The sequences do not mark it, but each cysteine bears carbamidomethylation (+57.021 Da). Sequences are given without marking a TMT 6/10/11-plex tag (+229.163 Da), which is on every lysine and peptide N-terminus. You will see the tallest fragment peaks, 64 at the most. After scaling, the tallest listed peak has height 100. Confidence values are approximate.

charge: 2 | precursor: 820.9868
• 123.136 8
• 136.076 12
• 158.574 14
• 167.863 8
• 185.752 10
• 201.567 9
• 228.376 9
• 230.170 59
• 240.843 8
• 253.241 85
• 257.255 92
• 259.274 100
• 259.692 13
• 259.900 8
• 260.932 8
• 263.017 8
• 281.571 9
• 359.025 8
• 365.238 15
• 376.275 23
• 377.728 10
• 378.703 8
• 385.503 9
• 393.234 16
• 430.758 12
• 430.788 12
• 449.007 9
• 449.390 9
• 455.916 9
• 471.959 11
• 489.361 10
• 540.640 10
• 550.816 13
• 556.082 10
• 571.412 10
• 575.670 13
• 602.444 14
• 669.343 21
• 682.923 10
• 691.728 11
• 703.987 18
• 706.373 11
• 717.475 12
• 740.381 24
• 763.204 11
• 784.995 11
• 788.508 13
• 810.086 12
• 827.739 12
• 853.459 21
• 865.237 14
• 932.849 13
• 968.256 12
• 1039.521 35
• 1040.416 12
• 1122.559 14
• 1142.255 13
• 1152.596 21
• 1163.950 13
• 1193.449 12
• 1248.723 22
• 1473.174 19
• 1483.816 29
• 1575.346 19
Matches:
#1 YFEALADLIK: secure
Monoisotopic mass: 1639.9591 Da | Mass error: -0.0 ppm | Explained intensity: 28% | Bond coverage: 8 of 9 | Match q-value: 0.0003 | Observed mass: 1639.959 Da
Peak assignments: 136.076 is immonium Y; 230.170 is tag ion; 365.238 is a1; 376.275 is y1; 393.234 is b1; 489.361 is y2; 602.444 is y3; 669.343 is b3; 717.475 is y4; 740.381 is b4; 788.508 is y5; 853.459 is b5; 1039.521 is b7; 1152.596 is b8; 1248.723 is y9

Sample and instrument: Sample from Mytilus galloprovincialis. Sample conditions: run type: fraction series; material: gills; mixed conditions: control, solvent control (acetone) and TDCPP 10 µg/L at 7 and 28 days; extract: high pH reversed-phase peptide fraction; fraction: fraction 6. Digestion of the proteins employed trypsin. Measurements were performed with LTQ Orbitrap Elite as the instrument.